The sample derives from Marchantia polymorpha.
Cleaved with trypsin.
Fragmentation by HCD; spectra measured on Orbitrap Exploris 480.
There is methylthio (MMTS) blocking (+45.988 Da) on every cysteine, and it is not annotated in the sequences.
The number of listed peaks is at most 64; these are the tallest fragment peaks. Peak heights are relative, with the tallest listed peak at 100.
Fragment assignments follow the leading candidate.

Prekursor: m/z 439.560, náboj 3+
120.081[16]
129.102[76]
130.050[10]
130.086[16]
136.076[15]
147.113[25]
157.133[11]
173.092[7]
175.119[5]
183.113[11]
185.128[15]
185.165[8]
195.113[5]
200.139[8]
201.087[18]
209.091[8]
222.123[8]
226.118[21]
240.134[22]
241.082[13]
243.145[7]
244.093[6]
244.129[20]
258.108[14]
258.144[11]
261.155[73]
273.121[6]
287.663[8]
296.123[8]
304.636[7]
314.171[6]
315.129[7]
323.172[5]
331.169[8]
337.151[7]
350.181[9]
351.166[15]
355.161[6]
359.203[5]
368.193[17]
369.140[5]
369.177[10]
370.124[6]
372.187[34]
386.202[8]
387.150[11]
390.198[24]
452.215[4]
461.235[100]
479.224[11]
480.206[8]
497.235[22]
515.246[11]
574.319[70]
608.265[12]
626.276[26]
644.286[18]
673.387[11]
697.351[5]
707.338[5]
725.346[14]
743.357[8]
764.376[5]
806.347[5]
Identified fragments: y1 +K (147.11), y2 +N (261.16), y3 +E (390.20), y4 +A (461.24), y5 +L (574.32), y5++ (287.66), y6 +V (673.39), b2 +EK (258.14), b3 +Q (386.20), b4 +E (515.25), b5 +E (644.29), b6 +V (743.36), y1-H2O (129.10), y1-NH3 (130.09), y2-H2O (243.15), y2-NH3 (244.13), y3-H2O (372.19), b2-H2O (240.13), b3-H2O (368.19), b3-NH3 (369.18), b4-H2O (497.24), b5-H2O (626.28), b6-H2O (725.35), LA-CO internal (157.13), AE-CO internal (173.09), LA internal (185.13), AE internal (201.09), EN internal (244.09), QE internal (258.11), LAE internal (314.17), AEN internal (315.13), QEE-H2O internal (369.14), QEE internal (387.15)
Best candidate: EKQEEVLAENK (99%)
Modifications: none | Formula: C55H93N15O22 | Theoretical neutral mass: 1315.6620 Da | Share of listed intensity explained: 73% | Bonds covered: 9 of 10 | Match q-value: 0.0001 | Protein's organism: Marchantia polymorpha | Residues whose order the peaks leave open: E1-K2